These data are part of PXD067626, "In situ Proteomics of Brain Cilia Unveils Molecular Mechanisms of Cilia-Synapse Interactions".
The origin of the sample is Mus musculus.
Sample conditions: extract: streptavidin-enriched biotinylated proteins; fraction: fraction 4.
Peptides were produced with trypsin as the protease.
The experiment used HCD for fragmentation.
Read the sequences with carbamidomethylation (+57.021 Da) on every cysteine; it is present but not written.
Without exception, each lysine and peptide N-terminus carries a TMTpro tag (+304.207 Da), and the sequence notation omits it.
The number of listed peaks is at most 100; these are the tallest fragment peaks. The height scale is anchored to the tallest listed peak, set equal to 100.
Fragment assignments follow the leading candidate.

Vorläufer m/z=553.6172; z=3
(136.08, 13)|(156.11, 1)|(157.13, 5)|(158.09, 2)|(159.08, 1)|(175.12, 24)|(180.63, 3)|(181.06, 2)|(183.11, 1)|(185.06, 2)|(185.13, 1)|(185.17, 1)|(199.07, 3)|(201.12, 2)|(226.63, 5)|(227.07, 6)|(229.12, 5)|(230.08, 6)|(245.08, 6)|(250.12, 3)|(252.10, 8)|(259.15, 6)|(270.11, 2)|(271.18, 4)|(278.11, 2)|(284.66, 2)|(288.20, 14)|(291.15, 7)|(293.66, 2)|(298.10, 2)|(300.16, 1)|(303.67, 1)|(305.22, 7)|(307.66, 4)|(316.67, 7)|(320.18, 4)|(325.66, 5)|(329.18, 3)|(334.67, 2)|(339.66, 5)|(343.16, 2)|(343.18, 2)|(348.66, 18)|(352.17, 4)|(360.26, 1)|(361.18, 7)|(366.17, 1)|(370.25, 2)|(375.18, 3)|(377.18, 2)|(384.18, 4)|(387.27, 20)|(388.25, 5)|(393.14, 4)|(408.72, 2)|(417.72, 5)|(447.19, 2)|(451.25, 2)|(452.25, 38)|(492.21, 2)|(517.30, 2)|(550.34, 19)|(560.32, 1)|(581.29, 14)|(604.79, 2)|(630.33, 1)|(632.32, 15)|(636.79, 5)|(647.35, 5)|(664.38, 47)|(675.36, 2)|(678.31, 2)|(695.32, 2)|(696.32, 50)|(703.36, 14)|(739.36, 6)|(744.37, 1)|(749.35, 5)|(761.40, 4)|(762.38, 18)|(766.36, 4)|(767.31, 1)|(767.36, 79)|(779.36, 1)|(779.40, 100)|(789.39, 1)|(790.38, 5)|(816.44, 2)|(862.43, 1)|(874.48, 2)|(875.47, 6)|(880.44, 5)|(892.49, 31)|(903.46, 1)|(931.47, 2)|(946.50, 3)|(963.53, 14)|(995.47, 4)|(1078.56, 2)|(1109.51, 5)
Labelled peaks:
y1	175.12
y2	288.20
y3	387.27
y4	550.34
y5	664.38
y6	779.40
y7	892.49
y8	963.53
y9	1078.56
b1	452.25
b2	581.29
b3	696.32
b4	767.36
b5	880.44
b6	995.47
b7	1109.51
y1-NH3	158.09
y2-NH3	271.18
y3-NH3	370.25
y5-NH3	647.35
y6-H2O	761.40
y6-NH3	762.38
y7-H2O	874.48
y7-NH3	875.47
y8-NH3	946.50
b2-CH4SO	517.30
b3-CH4SO	632.32
b3-H2O	678.31
b4-CH4SO	703.36
b4-H2O	749.35
b5-CH4SO	816.44
b5-H2O	862.43
b6-CH4SO	931.47
a4	739.36
int. AL-CO	157.13
int. AL	185.13
int. LD-CO	201.12
int. ED-H2O	227.07
int. LD	229.12
int. DN	230.08
int. ED	245.08
int. NY-CO	250.12
int. NY	278.11
int. DAL	300.16
int. LDN	343.16
int. NYV	377.18
int. DNY	393.14
int. DNYV	492.21
Imm-Y	136.08
cleaved tag	305.22
Peptide call: M[Oxidation]EDALDNYVIR, probability 99%
Modified residues: oxidation on M1
Calculated monoisotopic mass: 1657.8306 Da
Cleavages seen: 10 of 10
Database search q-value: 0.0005
Taxon: Mus musculus
Observed mass: 1657.830 Da